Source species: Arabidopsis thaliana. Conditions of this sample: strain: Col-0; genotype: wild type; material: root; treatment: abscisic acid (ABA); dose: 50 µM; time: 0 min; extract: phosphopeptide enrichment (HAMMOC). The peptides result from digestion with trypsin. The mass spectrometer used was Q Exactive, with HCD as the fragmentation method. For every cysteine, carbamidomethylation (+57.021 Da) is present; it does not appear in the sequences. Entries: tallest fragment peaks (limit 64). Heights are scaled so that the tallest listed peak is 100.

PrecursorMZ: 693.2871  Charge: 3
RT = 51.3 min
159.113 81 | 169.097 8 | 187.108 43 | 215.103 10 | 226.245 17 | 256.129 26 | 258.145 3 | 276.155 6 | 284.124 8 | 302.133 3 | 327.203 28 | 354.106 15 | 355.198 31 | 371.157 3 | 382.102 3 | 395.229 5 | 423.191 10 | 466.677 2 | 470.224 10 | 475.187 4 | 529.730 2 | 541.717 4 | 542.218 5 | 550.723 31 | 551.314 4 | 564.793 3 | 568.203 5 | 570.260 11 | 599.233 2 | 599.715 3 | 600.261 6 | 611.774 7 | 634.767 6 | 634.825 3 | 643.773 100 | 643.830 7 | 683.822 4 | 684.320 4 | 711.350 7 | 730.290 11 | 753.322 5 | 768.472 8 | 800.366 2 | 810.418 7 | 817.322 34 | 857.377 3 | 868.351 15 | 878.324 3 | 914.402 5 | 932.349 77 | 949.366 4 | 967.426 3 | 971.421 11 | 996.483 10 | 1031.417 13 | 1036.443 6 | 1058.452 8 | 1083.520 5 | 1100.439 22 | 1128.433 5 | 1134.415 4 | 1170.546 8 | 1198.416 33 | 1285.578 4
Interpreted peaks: none
Possible peptides: no confident match